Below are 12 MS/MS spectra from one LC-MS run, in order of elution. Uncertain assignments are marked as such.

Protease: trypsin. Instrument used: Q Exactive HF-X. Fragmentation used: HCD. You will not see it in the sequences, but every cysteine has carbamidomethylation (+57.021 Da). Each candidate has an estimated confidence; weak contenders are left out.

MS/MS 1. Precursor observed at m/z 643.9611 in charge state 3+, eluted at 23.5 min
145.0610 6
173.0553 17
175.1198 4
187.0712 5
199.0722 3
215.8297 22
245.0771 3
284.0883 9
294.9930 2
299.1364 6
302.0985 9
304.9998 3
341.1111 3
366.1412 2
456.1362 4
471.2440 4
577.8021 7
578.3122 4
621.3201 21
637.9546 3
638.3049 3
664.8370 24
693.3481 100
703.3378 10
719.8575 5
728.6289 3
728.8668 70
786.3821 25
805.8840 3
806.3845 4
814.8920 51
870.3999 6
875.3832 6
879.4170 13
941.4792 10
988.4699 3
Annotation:
a2	145.0610
b2	173.0553
y1	175.1198
internal EG	187.0712
internal DE	245.0771
b3-18	284.0883
b3	302.0985
b4-18	341.1111
b5-18	456.1362
y10^2+	471.2440
y12^2+	577.8021
y13^2+	621.3201
precursor-18^3+	637.9546
y14^2+	664.8370
y15^2+	693.3481
y16-18^2+	719.8575
y16^2+	728.8668
y17^2+	786.3821
y18-18^2+	805.8840
y18-17^2+	806.3845
y18^2+	814.8920
y19-18^2+	870.3999
y19^2+	879.4170
y10	941.4792
Best candidate: GDEGDAGSSGRP[Oxidation]GGPGLQGSR (less likely, 35%) or GDEGDAGSSGRPGGP[Oxidation]GLQGSR (less likely, 35%) or other (less likely, 30%)
Same sequence; the site is what is uncertain.

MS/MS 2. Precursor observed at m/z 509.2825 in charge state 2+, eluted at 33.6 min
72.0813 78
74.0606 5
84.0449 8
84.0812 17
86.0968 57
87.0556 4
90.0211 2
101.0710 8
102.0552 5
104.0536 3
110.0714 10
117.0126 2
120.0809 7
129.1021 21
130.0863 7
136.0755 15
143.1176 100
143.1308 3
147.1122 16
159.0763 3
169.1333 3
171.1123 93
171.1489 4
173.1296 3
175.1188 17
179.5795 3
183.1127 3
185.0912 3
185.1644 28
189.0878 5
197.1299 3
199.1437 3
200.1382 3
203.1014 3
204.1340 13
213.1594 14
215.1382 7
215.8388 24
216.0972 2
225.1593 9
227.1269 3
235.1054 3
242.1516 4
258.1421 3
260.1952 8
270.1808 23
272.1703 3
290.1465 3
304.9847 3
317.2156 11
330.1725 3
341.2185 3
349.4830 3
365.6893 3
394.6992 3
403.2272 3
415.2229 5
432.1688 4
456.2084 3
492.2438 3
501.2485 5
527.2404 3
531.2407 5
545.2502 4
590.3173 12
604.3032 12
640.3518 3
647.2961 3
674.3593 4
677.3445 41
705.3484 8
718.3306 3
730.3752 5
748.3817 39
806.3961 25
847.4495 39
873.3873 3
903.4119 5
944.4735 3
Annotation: none
Best candidate: unknown

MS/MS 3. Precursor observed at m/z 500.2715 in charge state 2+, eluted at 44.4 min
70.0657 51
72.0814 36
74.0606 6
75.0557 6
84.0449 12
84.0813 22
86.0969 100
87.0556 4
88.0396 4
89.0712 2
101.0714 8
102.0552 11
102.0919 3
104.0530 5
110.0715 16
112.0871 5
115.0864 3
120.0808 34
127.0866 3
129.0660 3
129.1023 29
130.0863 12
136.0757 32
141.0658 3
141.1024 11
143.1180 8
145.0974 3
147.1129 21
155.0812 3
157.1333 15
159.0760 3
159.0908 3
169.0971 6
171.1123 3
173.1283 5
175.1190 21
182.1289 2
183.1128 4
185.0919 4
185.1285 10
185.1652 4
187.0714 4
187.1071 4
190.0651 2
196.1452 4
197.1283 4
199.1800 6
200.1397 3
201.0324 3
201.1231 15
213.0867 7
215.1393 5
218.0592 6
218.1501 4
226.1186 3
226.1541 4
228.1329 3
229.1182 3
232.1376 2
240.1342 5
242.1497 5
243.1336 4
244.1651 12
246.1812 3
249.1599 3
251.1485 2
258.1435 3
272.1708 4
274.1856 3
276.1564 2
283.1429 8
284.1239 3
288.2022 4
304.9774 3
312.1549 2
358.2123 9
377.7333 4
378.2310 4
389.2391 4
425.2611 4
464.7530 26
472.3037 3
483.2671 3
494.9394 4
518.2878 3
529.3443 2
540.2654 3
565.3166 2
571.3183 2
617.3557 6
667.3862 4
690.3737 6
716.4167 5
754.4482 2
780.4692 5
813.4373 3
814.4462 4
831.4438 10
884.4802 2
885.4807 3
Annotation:
imm(P)	70.0657
imm(V)	72.0814
imm(E-18)	84.0449
imm(K-17)	84.0813
imm(D)	88.0396
imm(E)	102.0552
y1-18	129.1023
y1-17	130.0863
a2	141.1024
y1	147.1129
b2	169.0971
y2-18	258.1435
y2	276.1564
b3	284.1239
internal PDV	312.1549
y8^2+	464.7530
y4	518.2878
y5	617.3557
y6	716.4167
y7-18	813.4373
y7	831.4438
Best candidate: APDVVE[Methyl]VEK (about even, 50%) or APDVVEVE[Methyl]K (less likely, 5%) or other (about even, 45%)
Same sequence; the site is what is uncertain.

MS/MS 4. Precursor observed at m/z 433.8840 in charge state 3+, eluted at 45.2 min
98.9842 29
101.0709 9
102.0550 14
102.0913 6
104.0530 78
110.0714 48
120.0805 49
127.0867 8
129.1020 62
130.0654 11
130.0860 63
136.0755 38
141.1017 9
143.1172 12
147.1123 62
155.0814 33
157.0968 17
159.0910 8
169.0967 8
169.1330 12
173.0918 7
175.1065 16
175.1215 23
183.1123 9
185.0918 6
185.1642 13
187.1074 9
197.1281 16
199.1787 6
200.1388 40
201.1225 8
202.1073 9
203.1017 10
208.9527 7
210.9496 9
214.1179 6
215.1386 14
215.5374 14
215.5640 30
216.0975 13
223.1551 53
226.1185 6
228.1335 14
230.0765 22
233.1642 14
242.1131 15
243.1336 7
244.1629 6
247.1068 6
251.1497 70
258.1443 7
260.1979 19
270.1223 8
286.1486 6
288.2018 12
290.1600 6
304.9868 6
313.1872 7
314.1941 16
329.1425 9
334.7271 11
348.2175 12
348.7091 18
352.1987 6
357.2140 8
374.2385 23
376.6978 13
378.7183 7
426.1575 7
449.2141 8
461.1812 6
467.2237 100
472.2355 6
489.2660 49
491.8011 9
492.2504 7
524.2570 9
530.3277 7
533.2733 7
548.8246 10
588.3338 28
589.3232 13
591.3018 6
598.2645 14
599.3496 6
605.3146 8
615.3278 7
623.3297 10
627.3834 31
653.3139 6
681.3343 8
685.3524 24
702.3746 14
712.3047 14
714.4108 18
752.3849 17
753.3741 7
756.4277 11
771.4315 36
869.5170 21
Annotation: none
Best candidate: not identified

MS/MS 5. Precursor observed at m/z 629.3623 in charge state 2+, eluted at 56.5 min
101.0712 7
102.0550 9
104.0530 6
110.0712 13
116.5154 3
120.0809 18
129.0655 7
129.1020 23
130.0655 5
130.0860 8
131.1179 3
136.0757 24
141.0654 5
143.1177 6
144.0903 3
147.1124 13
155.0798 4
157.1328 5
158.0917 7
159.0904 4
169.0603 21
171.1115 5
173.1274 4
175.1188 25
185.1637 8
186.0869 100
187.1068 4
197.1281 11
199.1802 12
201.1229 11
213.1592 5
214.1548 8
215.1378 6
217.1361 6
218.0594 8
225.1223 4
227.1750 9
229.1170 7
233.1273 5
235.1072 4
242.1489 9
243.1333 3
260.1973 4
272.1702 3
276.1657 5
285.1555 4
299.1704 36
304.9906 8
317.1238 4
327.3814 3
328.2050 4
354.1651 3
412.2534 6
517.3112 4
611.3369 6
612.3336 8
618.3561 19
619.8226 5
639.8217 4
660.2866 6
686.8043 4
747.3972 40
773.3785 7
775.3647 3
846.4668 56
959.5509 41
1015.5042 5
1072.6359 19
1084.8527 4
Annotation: none
Best candidate: no reliable match

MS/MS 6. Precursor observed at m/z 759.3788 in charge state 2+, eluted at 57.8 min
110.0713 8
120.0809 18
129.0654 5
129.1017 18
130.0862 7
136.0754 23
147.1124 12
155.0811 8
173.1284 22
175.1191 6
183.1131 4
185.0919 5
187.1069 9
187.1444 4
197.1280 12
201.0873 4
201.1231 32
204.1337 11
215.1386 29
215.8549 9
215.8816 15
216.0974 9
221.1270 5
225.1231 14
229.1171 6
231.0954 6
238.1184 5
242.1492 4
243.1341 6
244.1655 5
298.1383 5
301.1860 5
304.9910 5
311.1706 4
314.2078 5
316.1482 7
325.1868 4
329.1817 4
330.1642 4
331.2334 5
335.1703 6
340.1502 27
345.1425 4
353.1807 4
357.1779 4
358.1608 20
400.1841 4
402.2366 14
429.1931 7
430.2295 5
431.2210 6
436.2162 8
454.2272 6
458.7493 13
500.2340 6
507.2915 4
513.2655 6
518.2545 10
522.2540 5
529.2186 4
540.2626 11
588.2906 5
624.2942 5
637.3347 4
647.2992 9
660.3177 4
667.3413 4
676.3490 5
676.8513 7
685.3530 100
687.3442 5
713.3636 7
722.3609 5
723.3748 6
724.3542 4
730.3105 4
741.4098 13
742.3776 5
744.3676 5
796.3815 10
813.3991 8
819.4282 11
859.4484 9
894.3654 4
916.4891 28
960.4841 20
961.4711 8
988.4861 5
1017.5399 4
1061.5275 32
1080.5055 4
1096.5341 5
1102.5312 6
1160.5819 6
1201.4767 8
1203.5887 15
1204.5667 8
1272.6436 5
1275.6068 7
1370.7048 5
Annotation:
imm(F)	120.0809
y1-18	129.1017
y1-17	130.0862
y1	147.1124
internal PG	155.0811
internal VT-28	173.1284
internal VT-18	183.1131
internal VT	201.1231
a2	215.1386
b2-18	225.1231
internal ET	231.0954
b2	243.1341
y2	244.1655
internal DVT-18	298.1383
y3	301.1860
internal DVT	316.1482
a3	330.1642
b3-18	340.1502
internal GETG	345.1425
b3	358.1608
y4	402.2366
y5-18	513.2655
y10-18^2+	522.2540
b5-18	540.2626
y6	588.2906
y7-18	667.3413
y7	685.3530
b6-18	687.3442
y8-17	796.3815
y8	813.3991
y9	960.4841
y10	1061.5275
y11	1160.5819
y12	1275.6068
Best candidate: E[Methyl]VDVTFQPGETGPK (highly likely, 85%) or other (less likely, 15%)
Modifications: methylation on E1; Chemical formula: C67H104N16O24; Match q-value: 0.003

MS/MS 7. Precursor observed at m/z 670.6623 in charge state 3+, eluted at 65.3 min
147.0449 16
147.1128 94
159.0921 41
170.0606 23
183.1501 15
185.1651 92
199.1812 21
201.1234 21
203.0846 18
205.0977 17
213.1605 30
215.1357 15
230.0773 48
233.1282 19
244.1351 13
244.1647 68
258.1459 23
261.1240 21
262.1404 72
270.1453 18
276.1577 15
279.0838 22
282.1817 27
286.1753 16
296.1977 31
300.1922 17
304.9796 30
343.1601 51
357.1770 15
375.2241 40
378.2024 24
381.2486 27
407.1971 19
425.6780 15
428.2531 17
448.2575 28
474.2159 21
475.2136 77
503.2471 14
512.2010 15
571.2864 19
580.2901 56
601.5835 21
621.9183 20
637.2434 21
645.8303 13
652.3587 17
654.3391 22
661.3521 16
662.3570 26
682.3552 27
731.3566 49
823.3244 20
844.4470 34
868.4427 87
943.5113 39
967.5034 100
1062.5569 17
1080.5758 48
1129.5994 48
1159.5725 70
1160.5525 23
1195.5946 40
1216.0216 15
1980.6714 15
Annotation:
y1	147.1128
b2	230.0773
internal VTG	258.1459
y5^2+	276.1577
b3	343.1601
internal LYT	378.2024
y9^2+	503.2471
y11-18^2+	571.2864
y11^2+	580.2901
y6	652.3587
y8	868.4427
y11	1159.5725
Best candidate: NDILYTMPGHTDTVTGFK (highly likely, 90%)
Modifications: none; Chemical formula: C89H136N22O29S; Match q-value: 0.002

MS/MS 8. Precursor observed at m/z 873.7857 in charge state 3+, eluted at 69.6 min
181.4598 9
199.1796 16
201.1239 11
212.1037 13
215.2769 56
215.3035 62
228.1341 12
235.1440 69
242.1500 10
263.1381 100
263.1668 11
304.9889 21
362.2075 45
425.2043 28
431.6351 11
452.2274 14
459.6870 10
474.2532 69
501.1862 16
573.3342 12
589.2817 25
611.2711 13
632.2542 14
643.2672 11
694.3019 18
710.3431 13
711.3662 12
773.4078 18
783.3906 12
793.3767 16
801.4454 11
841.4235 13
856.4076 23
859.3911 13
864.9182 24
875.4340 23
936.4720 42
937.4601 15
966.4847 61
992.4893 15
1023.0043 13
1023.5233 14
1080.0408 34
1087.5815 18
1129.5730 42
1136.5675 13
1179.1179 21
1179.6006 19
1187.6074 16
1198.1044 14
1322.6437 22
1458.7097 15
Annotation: none
Best candidate: no confident match

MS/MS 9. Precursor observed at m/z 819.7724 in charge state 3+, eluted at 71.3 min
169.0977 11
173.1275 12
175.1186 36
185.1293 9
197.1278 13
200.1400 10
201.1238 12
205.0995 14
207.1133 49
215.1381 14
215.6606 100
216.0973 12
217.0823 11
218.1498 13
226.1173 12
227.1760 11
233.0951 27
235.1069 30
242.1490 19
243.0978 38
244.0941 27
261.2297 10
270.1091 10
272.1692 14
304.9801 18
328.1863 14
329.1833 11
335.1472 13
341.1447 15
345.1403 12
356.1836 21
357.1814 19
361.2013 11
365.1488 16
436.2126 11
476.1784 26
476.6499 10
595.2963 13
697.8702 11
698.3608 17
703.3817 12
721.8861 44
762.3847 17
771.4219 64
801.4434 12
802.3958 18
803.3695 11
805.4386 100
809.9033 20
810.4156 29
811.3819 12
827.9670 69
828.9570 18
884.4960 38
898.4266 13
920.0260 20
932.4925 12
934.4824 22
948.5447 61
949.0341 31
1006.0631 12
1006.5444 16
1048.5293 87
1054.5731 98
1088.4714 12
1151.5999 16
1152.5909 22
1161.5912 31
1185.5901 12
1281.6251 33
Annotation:
y1	175.1186
a2	207.1133
b2	235.1069
internal GAI	242.1490
internal DGA	244.0941
internal PDG	270.1091
internal PDGA	341.1447
y20^3+	703.3817
y13^2+	721.8861
y14^2+	771.4219
y15^2+	827.9670
y16^2+	884.4960
b9-17	898.4266
y17^2+	920.0260
y18^2+	948.5447
y20^2+	1054.5731
Best candidate: SFNPDGAILVTTPQAVSVNDVRR with an M+1 precursor (highly likely, 85%) or other (less likely, 15%)
Modifications: none; Chemical formula: C106H174N32O35

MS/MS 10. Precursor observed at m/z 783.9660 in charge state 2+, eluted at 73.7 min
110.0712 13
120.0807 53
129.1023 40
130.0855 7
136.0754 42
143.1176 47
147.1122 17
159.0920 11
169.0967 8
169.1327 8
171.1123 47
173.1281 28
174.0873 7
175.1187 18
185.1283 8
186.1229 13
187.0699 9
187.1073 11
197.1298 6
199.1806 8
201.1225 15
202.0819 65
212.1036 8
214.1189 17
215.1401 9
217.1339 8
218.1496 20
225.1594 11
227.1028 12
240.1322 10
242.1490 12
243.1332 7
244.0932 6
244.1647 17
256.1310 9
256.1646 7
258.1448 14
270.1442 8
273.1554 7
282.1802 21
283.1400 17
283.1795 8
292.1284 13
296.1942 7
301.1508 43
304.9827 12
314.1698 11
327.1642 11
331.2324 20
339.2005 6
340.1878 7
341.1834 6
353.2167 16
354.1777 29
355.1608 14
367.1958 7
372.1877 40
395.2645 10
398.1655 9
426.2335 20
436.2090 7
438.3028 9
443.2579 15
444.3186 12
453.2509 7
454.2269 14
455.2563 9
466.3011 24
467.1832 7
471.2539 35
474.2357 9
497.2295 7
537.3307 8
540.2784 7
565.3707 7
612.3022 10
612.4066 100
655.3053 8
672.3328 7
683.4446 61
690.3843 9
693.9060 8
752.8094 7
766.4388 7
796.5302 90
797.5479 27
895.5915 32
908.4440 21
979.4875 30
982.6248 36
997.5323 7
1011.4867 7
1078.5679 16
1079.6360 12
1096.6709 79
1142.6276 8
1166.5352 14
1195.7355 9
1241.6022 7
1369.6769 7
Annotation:
y1-18	129.1023
y1-17	130.0855
a2	143.1176
y1	147.1122
b2	171.1123
y2-18	186.1229
y2-17	187.1073
b3-18	240.1322
b3	258.1448
internal IAP	282.1802
internal VSN-18	283.1400
internal VSN	301.1508
internal IAPA	353.2167
b4-18	354.1777
b4-17	355.1608
b4	372.1877
internal PALL	395.2645
a5	443.2579
b5-17	454.2269
b5	471.2539
y10	982.6248
y11-17	1079.6360
y11	1096.6709
y12	1195.7355
Best candidate: AVSNVNTVIAPALLGK (highly likely, 90%)
Modifications: none; Chemical formula: C70H123N19O21; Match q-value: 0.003

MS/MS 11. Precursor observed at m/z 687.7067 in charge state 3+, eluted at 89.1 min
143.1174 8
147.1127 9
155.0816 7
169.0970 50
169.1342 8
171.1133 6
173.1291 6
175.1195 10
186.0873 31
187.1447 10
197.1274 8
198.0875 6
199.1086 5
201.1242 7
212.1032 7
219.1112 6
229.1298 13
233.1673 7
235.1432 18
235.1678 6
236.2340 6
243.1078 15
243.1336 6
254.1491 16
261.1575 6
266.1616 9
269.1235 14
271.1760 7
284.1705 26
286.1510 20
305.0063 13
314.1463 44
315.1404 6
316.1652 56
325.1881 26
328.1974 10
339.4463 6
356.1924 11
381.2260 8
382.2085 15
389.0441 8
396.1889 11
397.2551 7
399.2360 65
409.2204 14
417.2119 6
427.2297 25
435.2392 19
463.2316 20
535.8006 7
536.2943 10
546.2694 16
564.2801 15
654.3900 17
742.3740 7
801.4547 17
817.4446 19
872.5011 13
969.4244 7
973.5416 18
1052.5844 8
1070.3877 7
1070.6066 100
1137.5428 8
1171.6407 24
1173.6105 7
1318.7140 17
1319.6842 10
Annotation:
y1	147.1127
b3	186.0873
internal GGAG	243.1078
y2-18	266.1616
y2	284.1705
a5	286.1510
b5	314.1463
internal PAF	316.1652
internal FFT	396.1889
y3	397.2551
a6	399.2360
b6-18	409.2204
internal PTAF	417.2119
b6	427.2297
internal PAFF	463.2316
y10^2+	535.8006
internal PAFFT	564.2801
y6	654.3900
b9	742.3740
y7	801.4547
y15^2+	817.4446
y8	872.5011
y9	973.5416
y10-18	1052.5844
y10	1070.6066
y11	1171.6407
y12	1318.7140
Best candidate: AGGAGIPAFFTPTAFGTVIHK with an M+1 precursor (almost certain, 99%)
Modifications: none; Chemical formula: C98H146N24O25

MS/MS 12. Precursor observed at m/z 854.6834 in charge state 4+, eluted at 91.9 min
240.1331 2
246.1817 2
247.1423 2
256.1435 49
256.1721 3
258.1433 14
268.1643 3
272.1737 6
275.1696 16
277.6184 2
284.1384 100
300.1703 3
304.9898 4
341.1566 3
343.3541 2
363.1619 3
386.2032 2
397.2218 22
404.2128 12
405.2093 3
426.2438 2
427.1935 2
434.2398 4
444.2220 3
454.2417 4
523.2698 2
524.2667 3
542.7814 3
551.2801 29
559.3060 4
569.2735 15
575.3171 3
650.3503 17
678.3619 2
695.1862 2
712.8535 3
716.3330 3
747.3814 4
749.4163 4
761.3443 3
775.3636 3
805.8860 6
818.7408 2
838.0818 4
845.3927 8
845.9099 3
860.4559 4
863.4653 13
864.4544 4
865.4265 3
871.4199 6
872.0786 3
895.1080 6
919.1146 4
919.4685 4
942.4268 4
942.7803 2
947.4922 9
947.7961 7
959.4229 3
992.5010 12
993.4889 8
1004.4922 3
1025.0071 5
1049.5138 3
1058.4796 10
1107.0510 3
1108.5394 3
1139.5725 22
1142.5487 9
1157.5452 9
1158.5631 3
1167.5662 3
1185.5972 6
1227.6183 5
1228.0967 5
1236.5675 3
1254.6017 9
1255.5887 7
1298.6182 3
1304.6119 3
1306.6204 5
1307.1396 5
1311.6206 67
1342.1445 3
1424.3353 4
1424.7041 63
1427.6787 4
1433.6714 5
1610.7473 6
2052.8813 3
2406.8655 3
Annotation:
y3-17	258.1433
y3	275.1696
y4-18	386.2032
internal PWL	397.2218
y4	404.2128
internal PWLG	454.2417
y5	551.2801
internal PWLGD	569.2735
y6	650.3503
y13^2+	712.8535
internal PWLGDF	716.3330
y7	749.4163
y14^2+	805.8860
y15-17^2+	845.9099
y8	863.4653
y9	992.5010
y10	1139.5725
y11	1254.6017
y12	1311.6206
y13	1424.7041
Best candidate: GSPNVLTPRHSEGFARPWLGDFENVVFEAGK with an M+2 precursor (highly likely, 85%) or other (less likely, 15%)
Modifications: none; Chemical formula: C155H229N43O45